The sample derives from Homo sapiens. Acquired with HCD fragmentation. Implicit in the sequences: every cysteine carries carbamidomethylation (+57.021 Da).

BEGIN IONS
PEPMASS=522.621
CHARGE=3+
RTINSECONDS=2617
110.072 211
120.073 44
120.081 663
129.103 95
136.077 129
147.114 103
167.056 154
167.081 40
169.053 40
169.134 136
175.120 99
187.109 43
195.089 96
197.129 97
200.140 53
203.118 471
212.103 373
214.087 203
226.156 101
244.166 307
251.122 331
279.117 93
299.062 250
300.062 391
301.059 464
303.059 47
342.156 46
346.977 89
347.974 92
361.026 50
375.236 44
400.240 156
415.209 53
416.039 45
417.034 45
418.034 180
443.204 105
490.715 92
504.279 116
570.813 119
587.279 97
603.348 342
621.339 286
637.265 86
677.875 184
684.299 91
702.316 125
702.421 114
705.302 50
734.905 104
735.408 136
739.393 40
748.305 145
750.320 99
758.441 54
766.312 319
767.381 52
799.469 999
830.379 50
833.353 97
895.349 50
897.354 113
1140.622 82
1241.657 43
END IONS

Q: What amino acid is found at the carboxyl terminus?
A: Arginine (R)

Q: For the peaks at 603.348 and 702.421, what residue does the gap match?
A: Measured gap 99.073 versus residue mass 99.068: a match to valine (V).

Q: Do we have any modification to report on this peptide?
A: No, none.

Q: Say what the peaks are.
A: [(110.072, "Imm-H"), (120.081, "Imm-F"), (175.120, "y1"), (212.103, "b2"), (342.156, "internal FGH"), (375.236, "y3"), (400.240, "y7 2+"), (443.204, "internal TFGH"), (504.279, "y4"), (570.813, "y10 2+"), (603.348, "y5"), (621.339, "y11 2+"), (677.875, "y12 2+"), (702.421, "y6"), (734.905, "y13 2+"), (735.408, "y13 2+ isotope"), (739.393, "a7"), (767.381, "b7"), (799.469, "y7"), (1140.622, "y10"), (1241.657, "y11")]

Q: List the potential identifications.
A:
* PNITFGHPVVESLR, 99%

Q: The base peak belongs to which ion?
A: What appears at m/z 799.469 is y7, namely the last 7 residues (PVVESLR), charge 1+.